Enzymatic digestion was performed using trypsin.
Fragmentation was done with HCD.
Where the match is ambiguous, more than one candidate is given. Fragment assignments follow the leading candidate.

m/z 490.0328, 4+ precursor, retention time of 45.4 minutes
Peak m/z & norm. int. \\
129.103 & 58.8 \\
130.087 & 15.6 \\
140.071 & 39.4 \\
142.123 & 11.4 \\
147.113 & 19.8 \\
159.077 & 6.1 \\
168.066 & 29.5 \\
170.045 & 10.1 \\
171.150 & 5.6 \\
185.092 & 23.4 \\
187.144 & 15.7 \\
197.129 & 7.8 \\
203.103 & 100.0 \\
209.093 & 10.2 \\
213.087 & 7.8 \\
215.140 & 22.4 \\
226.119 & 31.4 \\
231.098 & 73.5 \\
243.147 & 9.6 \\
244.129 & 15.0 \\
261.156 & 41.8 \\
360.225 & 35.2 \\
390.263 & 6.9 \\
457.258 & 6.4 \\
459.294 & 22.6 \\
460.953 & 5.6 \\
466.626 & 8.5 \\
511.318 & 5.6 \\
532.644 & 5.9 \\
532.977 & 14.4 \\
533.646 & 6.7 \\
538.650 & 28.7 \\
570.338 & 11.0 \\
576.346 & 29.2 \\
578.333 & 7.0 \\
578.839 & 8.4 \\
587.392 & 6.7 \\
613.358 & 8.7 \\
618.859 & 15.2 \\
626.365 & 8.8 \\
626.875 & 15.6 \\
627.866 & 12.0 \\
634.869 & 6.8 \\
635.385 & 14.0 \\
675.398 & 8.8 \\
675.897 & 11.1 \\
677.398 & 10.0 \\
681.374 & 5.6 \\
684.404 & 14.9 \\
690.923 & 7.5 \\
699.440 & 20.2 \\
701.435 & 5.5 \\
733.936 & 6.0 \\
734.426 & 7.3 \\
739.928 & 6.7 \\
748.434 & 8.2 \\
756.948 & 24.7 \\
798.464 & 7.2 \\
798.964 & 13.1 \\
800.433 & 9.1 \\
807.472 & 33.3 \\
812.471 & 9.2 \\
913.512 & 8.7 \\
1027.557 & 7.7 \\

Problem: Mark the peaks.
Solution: a2 = 203.103; b2 = 231.098; y1-H2O = 129.103; y2 = 261.156; y3 = 360.225; y14++ = 807.472; y15+++ = 576.346; y14+++ = 538.650; y13++ = 756.948; y4 = 459.294; internal-IT = 215.140; y12++ = 699.440; y1 = 147.113; internal-IT-CO = 187.144; y1-NH3 = 130.087; y11-NH3++ = 626.875; y2-NH3 = 244.129; y6-NH3 = 684.404; y11++ = 635.385; y14-NH3++ = 798.964; y2-H2O = 243.147; y12+++ = 466.626; y13-NH3++ = 748.434; internal-IT-H2O = 197.129; b2-H2O = 213.087; y12-NH3++ = 690.923; y14-H2O++ = 798.464; y5 = 587.392; y6 = 701.435

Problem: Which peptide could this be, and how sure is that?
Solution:
- TEITDKLRGEINKVVNK, probability 99%

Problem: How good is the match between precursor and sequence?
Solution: Computed m/z 490.0324, giving +0.9 ppm error.

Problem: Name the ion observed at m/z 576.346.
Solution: The peak at m/z 576.346 is y15+++: the last 15 residues (ITDKLRGEINKVVNK), charge 3+.

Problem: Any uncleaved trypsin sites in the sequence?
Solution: Count: 3. Location: after K6, R8 and K13.